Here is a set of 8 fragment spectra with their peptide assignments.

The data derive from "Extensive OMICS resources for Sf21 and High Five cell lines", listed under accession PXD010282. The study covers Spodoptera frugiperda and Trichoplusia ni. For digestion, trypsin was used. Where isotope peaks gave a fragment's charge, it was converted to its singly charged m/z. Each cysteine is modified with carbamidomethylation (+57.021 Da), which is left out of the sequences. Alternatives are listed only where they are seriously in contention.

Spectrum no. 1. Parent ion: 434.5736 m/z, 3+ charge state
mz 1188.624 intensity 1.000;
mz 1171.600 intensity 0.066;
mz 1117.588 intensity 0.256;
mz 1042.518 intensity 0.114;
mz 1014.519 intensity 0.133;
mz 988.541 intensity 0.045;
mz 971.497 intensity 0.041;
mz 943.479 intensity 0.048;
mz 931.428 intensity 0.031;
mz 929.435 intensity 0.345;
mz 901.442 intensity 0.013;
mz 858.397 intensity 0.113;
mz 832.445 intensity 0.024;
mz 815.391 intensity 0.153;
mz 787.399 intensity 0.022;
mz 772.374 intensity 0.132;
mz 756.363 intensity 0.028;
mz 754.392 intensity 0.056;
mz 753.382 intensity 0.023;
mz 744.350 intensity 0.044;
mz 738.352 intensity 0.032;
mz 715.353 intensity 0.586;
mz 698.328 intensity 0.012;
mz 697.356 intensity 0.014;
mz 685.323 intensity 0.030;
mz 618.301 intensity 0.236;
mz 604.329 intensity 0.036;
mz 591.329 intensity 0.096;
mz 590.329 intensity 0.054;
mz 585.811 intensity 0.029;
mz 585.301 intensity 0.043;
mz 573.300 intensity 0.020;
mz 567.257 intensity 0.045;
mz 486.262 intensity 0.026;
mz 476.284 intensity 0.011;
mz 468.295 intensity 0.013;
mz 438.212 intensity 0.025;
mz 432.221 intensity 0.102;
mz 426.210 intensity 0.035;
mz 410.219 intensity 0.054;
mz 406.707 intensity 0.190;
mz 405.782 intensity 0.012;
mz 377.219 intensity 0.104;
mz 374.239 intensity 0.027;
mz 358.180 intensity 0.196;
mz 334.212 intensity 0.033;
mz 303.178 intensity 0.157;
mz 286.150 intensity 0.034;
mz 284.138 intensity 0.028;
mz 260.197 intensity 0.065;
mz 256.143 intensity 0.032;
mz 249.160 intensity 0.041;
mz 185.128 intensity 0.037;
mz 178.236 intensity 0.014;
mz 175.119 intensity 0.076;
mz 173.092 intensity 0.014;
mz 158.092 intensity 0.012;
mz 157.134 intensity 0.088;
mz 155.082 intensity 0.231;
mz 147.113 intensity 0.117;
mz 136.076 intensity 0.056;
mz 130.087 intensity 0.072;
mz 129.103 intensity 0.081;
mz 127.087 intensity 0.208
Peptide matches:
1. LAERVETENLK | 99%
Error: +0.2 ppm | Intensity explained: 50%
Assignments: 129.103 y1-H2O | 130.087 y1-NH3 | 147.113 y1 | 157.134 a2 | 185.128 b2 | 260.197 y2 | 286.150 int(ER) | 358.180 y6-H2O++ | 374.239 y3 | 486.262 y4-NH3 | 585.811 y10-H2O++ | 604.329 y5 | 715.353 y6-H2O | 832.445 y7 | 988.541 y8 | 1014.519 a9 | 1042.518 b9 | 1117.588 y9 | 1171.600 y10-NH3 | 1188.624 y10

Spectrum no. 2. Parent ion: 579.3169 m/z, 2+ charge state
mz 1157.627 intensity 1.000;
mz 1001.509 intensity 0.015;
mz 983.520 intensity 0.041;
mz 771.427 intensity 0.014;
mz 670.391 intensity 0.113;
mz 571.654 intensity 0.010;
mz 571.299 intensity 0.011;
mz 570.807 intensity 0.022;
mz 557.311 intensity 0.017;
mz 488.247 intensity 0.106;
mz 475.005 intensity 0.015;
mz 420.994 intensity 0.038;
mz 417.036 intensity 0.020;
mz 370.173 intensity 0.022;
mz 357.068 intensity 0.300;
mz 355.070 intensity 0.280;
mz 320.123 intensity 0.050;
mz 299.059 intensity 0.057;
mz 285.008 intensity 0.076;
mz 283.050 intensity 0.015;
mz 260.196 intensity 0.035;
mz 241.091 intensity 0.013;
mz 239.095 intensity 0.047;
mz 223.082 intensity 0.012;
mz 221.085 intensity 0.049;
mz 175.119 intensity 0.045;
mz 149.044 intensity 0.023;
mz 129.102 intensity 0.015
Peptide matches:
1. RAITIDTPDR | 90%
Error: -0.7 ppm | Intensity explained: 56%
Assignments: 175.119 y1 | 370.173 y3-NH3 | 488.247 y4 | 570.807 p-NH3++ | 670.391 b6 | 771.427 b7 | 983.520 b9 | 1001.509 y9 | 1157.627 p

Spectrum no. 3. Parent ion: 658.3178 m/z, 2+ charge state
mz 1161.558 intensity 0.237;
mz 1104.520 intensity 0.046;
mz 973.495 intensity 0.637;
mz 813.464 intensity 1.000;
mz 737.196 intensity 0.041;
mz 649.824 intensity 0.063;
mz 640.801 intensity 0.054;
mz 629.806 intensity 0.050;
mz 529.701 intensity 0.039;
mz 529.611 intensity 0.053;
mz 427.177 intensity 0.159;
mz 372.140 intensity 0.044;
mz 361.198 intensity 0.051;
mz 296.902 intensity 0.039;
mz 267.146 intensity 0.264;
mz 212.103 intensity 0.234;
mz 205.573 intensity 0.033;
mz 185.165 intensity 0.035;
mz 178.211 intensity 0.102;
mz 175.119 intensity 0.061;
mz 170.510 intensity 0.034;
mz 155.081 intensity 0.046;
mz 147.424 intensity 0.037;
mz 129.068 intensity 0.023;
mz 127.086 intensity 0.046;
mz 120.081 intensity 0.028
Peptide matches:
1. GPGMCPELLWR | 99%
Error: -0.2 ppm | Intensity explained: 68%
Assignments: 127.086 a2 | 155.081 b2 | 175.119 y1 | 212.103 b3 | 361.198 y2 | 629.806 y10++ | 813.464 y6 | 973.495 y7 | 1161.558 y9

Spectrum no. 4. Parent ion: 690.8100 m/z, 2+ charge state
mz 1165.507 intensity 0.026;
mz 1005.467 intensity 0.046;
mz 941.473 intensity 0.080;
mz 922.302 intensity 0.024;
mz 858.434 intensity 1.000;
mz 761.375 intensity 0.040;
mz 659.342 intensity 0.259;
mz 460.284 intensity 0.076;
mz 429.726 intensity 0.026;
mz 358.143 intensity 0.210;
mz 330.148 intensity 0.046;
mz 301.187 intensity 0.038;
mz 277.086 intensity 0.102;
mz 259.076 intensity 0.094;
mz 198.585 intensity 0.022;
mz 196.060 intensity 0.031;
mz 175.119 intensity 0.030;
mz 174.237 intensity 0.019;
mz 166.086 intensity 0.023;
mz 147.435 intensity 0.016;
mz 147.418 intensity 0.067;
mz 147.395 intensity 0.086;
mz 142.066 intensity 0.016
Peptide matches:
1. EM[+15.9949]VM[+15.9949]PGEDATLR | 99%
Error: -0.5 ppm | Intensity explained: 72%
Assignments: 175.119 y1 | 259.076 b2-H2O | 277.086 b2 | 358.143 b3-H2O | 429.726 y8++ | 460.284 y4 | 761.375 y7 | 858.434 y8 | 941.473 y9-CH4SO | 1005.467 y9

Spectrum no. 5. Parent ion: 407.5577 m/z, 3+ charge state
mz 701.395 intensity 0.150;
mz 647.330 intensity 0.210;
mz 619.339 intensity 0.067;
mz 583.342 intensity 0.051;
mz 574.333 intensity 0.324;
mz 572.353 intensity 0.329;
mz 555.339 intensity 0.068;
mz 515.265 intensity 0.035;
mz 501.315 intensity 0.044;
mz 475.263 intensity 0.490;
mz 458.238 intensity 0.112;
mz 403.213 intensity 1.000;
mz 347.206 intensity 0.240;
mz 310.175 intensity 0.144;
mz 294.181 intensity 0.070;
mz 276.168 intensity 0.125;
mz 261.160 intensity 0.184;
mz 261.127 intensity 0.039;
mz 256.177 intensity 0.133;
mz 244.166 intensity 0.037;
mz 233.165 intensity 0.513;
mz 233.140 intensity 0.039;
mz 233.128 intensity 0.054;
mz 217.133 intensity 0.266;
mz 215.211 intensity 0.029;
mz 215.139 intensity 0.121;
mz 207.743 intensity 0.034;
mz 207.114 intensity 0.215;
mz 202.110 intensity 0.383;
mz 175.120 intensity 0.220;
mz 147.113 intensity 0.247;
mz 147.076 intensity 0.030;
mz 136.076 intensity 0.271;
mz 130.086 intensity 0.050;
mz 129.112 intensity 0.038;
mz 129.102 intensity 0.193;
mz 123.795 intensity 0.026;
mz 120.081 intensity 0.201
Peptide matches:
1. RVM[+15.9949]PFVQATR | 99%
Error: +1.4 ppm | Intensity explained: 53%
Assignments: 120.081 b2-NH3++ | 129.112 a1 | 175.120 y1 | 202.110 b3++ | 256.177 b2 | 276.168 y2 | 347.206 y3 | 403.213 b3 | 458.238 y4-NH3 | 475.263 y4 | 515.265 b9-NH3++ | 574.333 y5 | 619.339 a5 | 647.330 b5

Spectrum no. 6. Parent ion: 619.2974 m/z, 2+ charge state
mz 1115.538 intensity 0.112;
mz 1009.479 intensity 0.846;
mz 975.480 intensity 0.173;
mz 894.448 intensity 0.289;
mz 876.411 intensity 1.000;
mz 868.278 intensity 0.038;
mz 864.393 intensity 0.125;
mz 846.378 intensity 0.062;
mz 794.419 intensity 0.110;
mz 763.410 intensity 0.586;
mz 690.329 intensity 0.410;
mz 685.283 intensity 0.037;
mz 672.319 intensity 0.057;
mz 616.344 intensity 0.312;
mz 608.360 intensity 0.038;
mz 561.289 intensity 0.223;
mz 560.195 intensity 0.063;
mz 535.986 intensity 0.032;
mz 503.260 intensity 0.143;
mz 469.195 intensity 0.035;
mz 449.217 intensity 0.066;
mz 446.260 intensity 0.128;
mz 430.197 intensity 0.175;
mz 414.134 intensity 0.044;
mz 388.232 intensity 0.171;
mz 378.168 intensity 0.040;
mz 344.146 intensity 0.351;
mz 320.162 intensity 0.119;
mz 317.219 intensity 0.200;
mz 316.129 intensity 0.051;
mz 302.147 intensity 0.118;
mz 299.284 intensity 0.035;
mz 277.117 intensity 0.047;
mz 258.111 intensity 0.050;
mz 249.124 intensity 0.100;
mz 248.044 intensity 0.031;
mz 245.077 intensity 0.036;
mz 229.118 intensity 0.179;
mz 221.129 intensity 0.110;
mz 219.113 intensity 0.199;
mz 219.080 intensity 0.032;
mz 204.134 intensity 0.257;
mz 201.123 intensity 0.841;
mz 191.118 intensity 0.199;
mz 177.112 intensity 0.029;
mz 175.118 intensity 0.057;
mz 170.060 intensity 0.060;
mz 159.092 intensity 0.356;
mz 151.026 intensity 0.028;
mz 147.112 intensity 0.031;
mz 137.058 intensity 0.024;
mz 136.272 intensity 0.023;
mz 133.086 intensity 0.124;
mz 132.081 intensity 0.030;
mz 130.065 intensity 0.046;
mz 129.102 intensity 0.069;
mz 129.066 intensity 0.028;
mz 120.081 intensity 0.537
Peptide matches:
1. DIDMFLDNVR | 99%
Error: -0.5 ppm | Intensity explained: 44%
Assignments: 120.081 Imm-F | 175.118 y1 | 201.123 a2 | 229.118 b2 | 344.146 b3 | 388.232 y3 | 503.260 y4 | 616.344 y5 | 763.410 y6 | 894.448 y7 | 1009.479 y8

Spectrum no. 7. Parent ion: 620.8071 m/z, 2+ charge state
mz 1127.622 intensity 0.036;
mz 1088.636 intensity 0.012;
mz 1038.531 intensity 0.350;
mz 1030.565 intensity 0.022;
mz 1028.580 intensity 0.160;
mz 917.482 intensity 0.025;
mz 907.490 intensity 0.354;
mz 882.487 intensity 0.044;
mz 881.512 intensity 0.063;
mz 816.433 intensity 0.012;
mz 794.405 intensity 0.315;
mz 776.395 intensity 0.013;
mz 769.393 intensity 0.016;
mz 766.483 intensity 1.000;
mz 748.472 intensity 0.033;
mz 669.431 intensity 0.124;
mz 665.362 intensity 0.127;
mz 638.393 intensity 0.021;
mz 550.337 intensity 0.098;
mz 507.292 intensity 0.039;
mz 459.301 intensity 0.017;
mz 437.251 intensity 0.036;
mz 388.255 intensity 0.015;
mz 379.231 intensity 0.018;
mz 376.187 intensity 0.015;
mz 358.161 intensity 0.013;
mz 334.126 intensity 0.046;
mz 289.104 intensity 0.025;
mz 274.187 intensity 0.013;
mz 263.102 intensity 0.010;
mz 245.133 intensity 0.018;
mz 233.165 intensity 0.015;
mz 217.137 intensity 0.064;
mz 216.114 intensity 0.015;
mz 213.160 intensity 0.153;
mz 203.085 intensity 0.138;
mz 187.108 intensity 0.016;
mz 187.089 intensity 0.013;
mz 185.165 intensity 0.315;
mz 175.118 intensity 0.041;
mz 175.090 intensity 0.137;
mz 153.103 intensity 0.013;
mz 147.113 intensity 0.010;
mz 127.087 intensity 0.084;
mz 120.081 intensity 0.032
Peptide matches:
1. AMMLEDLYVR | 99%
Error: +0.4 ppm | Intensity explained: 43%
Assignments: 175.090 a2 | 175.118 y1 | 203.085 b2 | 217.137 int(ML-CO) | 245.133 int(ML) | 274.187 y2 | 334.126 b3 | 358.161 int(LED) | 437.251 y3 | 550.337 y4 | 665.362 y5 | 776.395 y6-H2O | 794.405 y6 | 907.490 y7 | 1038.531 y8

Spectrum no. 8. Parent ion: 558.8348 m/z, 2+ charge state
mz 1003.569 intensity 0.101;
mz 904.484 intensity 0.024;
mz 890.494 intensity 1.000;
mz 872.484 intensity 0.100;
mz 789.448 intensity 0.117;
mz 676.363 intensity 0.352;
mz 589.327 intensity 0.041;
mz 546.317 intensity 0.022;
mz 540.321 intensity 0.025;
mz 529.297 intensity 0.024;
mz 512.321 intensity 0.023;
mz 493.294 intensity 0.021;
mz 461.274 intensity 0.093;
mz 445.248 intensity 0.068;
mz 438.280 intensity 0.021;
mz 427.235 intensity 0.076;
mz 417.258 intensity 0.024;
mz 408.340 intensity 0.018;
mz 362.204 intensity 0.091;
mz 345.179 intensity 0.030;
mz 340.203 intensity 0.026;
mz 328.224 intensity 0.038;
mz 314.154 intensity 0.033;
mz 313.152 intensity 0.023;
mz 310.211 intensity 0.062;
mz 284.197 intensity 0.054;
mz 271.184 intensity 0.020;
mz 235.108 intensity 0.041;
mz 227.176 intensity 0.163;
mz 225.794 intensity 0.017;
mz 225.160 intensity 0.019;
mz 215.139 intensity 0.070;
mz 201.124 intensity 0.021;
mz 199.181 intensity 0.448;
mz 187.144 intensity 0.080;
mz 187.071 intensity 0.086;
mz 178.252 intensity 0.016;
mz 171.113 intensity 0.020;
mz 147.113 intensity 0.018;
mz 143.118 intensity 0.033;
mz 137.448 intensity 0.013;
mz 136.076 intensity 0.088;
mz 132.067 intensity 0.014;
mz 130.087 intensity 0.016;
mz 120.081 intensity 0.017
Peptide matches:
1. IITLSQVQSK | 99%
Error: +0.0 ppm | Intensity explained: 74%
Assignments: 130.087 y1-NH3 | 147.113 y1 | 187.144 int(IT-CO) | 199.181 a2 | 201.124 int(LS) | 215.139 int(IT) | 227.176 b2 | 310.211 b3-H2O | 328.224 b3 | 345.179 y3-NH3 | 362.204 y3 | 461.274 y4 | 589.327 y5 | 676.363 y6 | 789.448 y7 | 872.484 y8-H2O | 890.494 y8